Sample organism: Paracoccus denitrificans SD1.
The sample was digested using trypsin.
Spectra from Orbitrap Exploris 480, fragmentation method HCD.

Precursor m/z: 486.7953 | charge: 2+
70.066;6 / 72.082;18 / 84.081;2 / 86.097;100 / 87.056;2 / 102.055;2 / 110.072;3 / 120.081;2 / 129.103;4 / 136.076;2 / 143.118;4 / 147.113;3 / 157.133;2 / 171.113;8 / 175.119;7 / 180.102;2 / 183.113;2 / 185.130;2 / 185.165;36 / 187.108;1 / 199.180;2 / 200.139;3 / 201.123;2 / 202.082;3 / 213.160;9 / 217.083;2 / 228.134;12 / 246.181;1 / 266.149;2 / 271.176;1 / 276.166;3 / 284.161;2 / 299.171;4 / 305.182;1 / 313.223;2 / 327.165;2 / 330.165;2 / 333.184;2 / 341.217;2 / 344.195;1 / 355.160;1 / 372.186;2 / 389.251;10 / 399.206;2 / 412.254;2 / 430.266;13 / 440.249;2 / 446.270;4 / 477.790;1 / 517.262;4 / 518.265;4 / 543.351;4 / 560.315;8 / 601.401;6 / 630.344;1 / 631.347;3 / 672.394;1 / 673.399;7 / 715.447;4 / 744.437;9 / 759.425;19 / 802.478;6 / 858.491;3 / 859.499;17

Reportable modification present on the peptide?
Nope.

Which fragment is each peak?
imm(L/I) 86.097
internal LV-CO 185.165
imm(V) 72.082
y8 859.499
internal NL 228.134
y3 389.251
internal LV 213.160
b2 171.113
y1 175.119
y5 601.401
y7 802.478
y6 715.447
a2 143.118
y2 276.166
internal NL-CO 200.139
internal SN 202.082
imm(N) 87.056
b4 372.186
b4-NH3 355.160
a4 344.195
prec-H2O^2 477.790

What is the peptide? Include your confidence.
LGSNLVLTR
Est. probability: 99%

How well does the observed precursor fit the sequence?
A theoretical m/z of 486.7955 puts the error at -0.3 ppm.

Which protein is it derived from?
Polysaccharide biosynthesis protein (Pden_0847, A1B0B5), residues 41 to 49.

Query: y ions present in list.
y1, y2, y3, y5, y6, y7 and y8.

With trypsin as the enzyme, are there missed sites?
Missed sites: 0.